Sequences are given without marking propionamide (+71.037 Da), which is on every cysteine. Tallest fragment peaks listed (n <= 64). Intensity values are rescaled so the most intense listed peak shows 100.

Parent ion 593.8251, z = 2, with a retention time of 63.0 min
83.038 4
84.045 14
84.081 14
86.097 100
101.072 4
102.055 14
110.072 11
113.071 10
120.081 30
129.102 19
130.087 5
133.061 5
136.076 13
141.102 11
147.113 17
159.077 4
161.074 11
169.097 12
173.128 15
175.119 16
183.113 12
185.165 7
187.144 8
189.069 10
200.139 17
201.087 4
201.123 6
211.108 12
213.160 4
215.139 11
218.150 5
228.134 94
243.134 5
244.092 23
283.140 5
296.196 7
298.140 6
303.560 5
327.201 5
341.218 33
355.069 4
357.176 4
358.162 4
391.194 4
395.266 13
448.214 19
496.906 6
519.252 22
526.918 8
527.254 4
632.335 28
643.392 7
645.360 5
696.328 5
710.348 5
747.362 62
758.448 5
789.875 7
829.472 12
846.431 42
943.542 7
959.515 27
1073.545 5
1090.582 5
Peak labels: {"175.12": "y1 +R", "391.19": "y3 +SE", "448.21": "y4 +G", "519.25": "y5 +A", "632.34": "y6 +L", "747.36": "y7 +D", "846.43": "y8 +V", "959.52": "y9 +L", "228.13": "b2 +LN", "341.22": "b3 +L", "211.11": "b2-NH3", "200.14": "a2", "185.17": "internal-LV-CO", "213.16": "internal-LV", "327.20": "internal-NLV", "357.18": "internal-DLAG", "84.05": "imm E-H2O", "86.10": "imm L/I", "102.06": "imm E"}
Candidate sequences:
1. LNLVDLAGSER (0.80)
2. INLVDLAGSER (0.15)
The sequence fits with Ile and with Leu.
Observed mass: 1185.636 Da

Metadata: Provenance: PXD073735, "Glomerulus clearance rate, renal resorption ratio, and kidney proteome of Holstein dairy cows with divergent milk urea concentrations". This sample is of Bos taurus origin. Recorded for this sample: strain: German Holstein; material: kidney cortex and medulla; medium: total mixed ration, 15% crude protein. Enzyme: trypsin. MS instrument: Q Exactive HF.